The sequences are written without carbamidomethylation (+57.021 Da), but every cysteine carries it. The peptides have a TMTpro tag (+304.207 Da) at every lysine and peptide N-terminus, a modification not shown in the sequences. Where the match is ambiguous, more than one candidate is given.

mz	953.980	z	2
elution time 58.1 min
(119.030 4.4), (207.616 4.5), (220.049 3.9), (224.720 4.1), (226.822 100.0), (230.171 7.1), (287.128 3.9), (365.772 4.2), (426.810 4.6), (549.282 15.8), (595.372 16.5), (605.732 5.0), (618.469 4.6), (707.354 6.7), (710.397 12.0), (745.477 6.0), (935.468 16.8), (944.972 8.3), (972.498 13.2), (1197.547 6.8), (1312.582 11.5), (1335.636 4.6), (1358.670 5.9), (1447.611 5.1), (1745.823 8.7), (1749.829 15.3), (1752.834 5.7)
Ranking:
1) EDGTIDFDDGSK, high
Modifications: only the fixed ones | Calculated monoisotopic mass: 1905.9453 Da | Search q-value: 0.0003 | Order not shown by the fragments: E1-D2, G3-T4, I5-D6, F7-D8, G10-K12
Peak assignments: 549.282 [b2]; 595.372 [y3]; 707.354 [b4]; 710.397 [y4]; 935.468 [b6]; 944.972 [p-H2O^2]; 972.498 [y6]; 1197.547 [b8]; 1312.582 [b9]; 1358.670 [y10]

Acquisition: The protein sample was treated with trypsin for digestion. Spectrometer: Orbitrap Fusion Lumos.